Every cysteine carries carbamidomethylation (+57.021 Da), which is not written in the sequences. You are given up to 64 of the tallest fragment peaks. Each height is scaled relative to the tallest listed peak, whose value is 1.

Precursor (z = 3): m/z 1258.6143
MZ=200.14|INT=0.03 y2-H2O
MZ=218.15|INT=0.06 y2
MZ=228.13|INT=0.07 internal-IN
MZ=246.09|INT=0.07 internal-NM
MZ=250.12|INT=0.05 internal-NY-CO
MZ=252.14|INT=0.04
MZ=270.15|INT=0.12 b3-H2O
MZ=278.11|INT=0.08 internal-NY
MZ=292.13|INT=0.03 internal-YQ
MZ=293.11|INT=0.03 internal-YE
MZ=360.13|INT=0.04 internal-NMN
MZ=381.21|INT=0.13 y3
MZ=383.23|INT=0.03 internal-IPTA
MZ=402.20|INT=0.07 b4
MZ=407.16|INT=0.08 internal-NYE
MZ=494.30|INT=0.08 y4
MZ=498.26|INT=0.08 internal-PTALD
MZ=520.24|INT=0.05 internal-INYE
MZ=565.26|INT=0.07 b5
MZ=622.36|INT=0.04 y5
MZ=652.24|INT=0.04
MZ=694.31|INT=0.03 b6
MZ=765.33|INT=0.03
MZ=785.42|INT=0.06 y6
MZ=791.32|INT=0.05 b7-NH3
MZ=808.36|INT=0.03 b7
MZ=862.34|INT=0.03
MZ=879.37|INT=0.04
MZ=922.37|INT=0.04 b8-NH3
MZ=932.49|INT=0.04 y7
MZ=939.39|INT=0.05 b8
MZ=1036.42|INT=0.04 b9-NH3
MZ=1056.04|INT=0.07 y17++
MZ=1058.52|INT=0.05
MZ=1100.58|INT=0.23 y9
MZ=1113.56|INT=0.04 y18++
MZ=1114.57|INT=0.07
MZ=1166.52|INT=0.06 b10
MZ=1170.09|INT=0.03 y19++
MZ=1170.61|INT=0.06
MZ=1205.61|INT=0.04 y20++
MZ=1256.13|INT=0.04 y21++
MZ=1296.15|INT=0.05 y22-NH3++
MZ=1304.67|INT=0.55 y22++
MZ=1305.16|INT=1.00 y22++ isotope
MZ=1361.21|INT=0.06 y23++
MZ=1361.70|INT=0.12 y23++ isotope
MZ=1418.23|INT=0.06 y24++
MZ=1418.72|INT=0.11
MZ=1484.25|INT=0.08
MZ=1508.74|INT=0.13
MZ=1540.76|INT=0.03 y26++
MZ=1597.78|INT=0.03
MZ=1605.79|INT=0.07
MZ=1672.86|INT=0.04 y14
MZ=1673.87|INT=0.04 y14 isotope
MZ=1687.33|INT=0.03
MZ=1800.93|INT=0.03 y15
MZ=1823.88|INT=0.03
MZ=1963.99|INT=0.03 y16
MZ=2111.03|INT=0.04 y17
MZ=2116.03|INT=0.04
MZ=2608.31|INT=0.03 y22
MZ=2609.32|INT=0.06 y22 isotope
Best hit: SSINYENMNIPTALDFYQTSLRDPAFYQLYAK (firm, 99%)
Modifications: none
Elemental formula: C172H253N41O53S
Error: +3.4 ppm
Explained intensity: 83%
Bond coverage: 22 of 31
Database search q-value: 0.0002
Protein's organism: Galleria mellonella
Stretches of unproven order: S1-N4, T19-D23, P24-A25, A31-K32

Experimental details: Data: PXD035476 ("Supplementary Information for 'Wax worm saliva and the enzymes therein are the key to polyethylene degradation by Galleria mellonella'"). Sample organism: Galleria mellonella. Sample details: material: saliva; time: larva; medium: beeswax. The sample was digested using trypsin. Acquisition was done on Q Exactive HF.